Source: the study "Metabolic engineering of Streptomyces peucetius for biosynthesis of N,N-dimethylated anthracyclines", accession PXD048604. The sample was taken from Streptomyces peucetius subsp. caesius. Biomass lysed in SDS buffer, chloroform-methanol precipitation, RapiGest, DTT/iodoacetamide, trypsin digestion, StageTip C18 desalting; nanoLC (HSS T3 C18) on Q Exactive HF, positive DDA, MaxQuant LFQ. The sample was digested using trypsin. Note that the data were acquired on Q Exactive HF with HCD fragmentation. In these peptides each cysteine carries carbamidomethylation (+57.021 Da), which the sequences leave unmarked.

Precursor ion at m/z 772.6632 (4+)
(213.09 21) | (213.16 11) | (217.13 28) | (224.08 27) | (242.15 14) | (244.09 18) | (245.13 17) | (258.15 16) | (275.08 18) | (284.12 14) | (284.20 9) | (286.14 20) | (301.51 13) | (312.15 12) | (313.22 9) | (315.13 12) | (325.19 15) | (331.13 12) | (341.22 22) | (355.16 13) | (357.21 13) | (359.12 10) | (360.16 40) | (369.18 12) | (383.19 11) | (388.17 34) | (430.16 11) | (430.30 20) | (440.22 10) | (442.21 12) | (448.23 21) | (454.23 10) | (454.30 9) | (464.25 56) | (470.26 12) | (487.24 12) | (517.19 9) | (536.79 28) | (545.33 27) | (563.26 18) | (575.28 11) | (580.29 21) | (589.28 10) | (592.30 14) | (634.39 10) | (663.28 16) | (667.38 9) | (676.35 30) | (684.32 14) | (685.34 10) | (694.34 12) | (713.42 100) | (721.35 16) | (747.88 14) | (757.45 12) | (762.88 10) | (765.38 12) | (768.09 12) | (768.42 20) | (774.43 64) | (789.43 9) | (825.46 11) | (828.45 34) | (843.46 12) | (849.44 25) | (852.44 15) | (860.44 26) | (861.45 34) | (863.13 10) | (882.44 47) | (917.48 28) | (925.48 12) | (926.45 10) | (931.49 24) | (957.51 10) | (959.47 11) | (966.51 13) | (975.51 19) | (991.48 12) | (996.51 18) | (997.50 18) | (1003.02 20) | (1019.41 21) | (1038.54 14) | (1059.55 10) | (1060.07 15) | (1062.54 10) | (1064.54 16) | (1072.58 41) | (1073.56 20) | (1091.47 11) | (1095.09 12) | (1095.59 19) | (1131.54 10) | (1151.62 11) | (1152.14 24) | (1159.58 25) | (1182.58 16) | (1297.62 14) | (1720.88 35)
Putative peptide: GLSDQDAVLALGVKPVGAVDWFKEQPYGK (0.99)
Formula: C142H219N35O42
Calculated mass: 3086.6077 Da
Precursor error: +5.2 ppm
Intensity explained: 29%
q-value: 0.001
Neutral mass: 3086.624 Da
Termini: one end was not made by the enzyme
Order taken from the database: G1-S3, D4-Q5, D6-V8, G12-K14, P15-V16, G17-V19, P26-K29
Fragment assignments:
m/z 242.15: int. ALG
m/z 258.15: b3
m/z 284.20: int. AVL
m/z 286.14: int. DAV
m/z 315.13: int. QDA
m/z 325.19: int. PVGA
m/z 331.13: int. SDQ
m/z 341.22: int. ALGV
m/z 355.16: b4-H2O
m/z 359.12: int. DQD
m/z 430.16: int. DQDA
m/z 464.25: y4
m/z 575.28: y5-NH3
m/z 592.30: y5
m/z 721.35: y6
m/z 762.88: y13++
m/z 768.09: y21+++
m/z 768.42: y21+++ isotope
m/z 849.44: y7
m/z 852.44: y15-NH3++
m/z 863.13: y24+++
m/z 882.44: b9-NH3
m/z 996.51: y8
m/z 1003.02: y18++
m/z 1059.55: y19++
m/z 1095.09: y20++
m/z 1095.59: y20++ isotope
m/z 1151.62: y21++
m/z 1182.58: y9
m/z 1297.62: y10
m/z 1720.88: y15